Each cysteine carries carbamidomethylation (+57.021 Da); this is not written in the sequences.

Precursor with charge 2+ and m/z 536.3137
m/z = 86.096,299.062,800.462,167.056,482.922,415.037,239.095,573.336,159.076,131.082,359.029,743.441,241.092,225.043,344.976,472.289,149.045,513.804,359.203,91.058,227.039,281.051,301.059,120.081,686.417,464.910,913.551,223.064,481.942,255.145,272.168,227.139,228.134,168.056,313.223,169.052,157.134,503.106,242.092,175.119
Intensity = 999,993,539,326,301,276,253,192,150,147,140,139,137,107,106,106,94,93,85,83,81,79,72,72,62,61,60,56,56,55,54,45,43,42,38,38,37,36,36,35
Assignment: SAIGGLTLSPR
Confidence in the match: firm, 99%
Molecular formula: C46H82N14O15 | Theoretical neutral mass: 1070.6084 Da | Error: +4.1 ppm | Intensity explained: 42% | Order taken from the database: S1-A2, I3-G4
Marked peaks:
* 175.119 = y1
* 272.168 = y2
* 359.203 = y3
* 472.289 = y4
* 573.336 = y5
* 686.417 = y6
* 743.441 = y7
* 913.551 = y9
* 159.076 = b2
* 800.462 = b9
* 255.145 = y2-NH3
* 131.082 = a2
* 228.134 = int(IGG)
* 86.096 = L/I immonium

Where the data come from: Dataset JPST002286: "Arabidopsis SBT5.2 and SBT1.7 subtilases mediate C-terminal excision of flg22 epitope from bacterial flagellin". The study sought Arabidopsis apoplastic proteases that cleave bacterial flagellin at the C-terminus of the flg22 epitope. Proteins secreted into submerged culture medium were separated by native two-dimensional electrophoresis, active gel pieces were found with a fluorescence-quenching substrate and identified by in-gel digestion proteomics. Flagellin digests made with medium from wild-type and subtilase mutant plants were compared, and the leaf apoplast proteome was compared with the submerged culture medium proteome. Sample details: organism: Arabidopsis thaliana; strain: Columbia; material: native 2D gel piece of submerged culture medium; genotype: wild type; medium: B5 liquid medium with 1% sucrose; extract: in-gel Lys-C/trypsin digest; in-gel activity: negative control spot. Protein cleavage by trypsin. Instrument and fragmentation method: Q Exactive, HCD.